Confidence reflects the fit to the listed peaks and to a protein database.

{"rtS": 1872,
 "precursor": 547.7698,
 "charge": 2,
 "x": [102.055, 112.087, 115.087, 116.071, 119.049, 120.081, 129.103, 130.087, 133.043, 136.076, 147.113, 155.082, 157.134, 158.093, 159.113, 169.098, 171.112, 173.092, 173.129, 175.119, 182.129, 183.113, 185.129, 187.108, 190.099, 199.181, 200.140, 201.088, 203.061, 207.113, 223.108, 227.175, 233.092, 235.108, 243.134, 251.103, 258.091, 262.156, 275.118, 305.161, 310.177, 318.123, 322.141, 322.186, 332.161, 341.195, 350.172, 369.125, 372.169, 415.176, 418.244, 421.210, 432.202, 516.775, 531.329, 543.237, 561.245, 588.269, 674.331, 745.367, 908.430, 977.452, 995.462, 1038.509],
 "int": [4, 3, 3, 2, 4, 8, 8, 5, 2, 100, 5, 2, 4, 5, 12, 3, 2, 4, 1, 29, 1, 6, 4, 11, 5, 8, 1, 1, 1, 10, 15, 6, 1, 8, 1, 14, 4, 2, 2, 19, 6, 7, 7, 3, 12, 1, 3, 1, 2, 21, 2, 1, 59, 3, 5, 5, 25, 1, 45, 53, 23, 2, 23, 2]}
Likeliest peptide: VSYAIEPC(cam)R, probability 99%
Molecular formula: C47H75N13O15S; Calculated monoisotopic mass: 1093.5226 Da; Mass error: +2.2 ppm; From protein: DNA-directed RNA polymerase subunit alpha (rpoA, S6A255)
Explained peaks:
136.076 → imm. Y
432.202 → y3
745.367 → y6
674.331 → y5
175.119 → y1
561.245 → y4
995.462 → y8
908.430 → y7
415.176 → y3-NH3
223.108 → internal SY-CO
251.103 → internal SY
332.161 → b3-H2O
159.113 → a2
187.108 → b2
207.113 → internal YA-CO
235.108 → internal YA
322.141 → internal SYA
318.123 → y2-NH3
543.237 → y4-H2O
158.093 → y1-NH3
258.091 → internal PC(cam)
185.129 → internal AI
157.134 → internal AI-CO
102.055 → imm. E
112.087 → imm. R-NH3
169.098 → b2-H2O
350.172 → b3
977.452 → y8-H2O
133.043 → imm. C(cam)
421.210 → b4
243.134 → internal IE
233.092 → internal SY-H2O

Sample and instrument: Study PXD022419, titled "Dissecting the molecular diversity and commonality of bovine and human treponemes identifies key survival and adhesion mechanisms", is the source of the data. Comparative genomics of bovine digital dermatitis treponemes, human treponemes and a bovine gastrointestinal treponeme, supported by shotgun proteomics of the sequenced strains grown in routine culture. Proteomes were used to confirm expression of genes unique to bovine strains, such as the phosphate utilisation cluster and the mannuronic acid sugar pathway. The sample: organism: Treponema pedis; material: cell pellet. The peptides come from proteins digested with trypsin. Tandem mass spectra were obtained on Q Exactive.